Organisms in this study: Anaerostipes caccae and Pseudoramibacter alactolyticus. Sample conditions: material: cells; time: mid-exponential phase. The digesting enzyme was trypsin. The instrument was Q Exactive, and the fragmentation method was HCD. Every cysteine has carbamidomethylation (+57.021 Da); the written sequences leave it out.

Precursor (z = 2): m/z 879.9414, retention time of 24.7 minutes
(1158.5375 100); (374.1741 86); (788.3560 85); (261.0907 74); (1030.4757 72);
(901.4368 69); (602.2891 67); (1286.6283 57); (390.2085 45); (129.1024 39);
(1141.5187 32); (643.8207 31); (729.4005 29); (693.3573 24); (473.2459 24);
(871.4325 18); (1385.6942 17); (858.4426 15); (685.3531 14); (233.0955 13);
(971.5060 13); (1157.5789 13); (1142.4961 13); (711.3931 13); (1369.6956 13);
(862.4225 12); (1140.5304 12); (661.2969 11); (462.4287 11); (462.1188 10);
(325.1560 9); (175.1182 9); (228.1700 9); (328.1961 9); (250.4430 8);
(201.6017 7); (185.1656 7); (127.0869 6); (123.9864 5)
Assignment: MEIVKQELGEPDASGR (99%)
PTMs: none
Molecular formula: C73H123N21O27S
Calculated monoisotopic mass: 1757.8618 Da
Precursor mass error: +3.7 ppm
Matched intensity: 84%
Bonds covered: 10 of 15
Protein: Glutamate synthase (NADPH), homotetrameric (gltA, B0MGB5)
Order taken from the database: M1-E2, G9-E10, P11-D12, A13-G15
Peaks accounted for: 1158.54 y11, 374.17 b3, 788.36 y8, 261.09 b2, 1030.48 y10, 901.44 y9, 602.29 y6, 1286.63 y12, 390.21 y4, 1141.52 y11-NH3, 643.82 y12++, 729.40 b6, 693.36 y13++, 473.25 b4, 871.43 precursor-NH3++, 1385.69 y13, 858.44 b7, 233.10 a2, 971.51 b8, 1157.58 b10, 711.39 b6-H2O, 1140.53 y11-H2O, 175.12 y1, 228.17 internal VK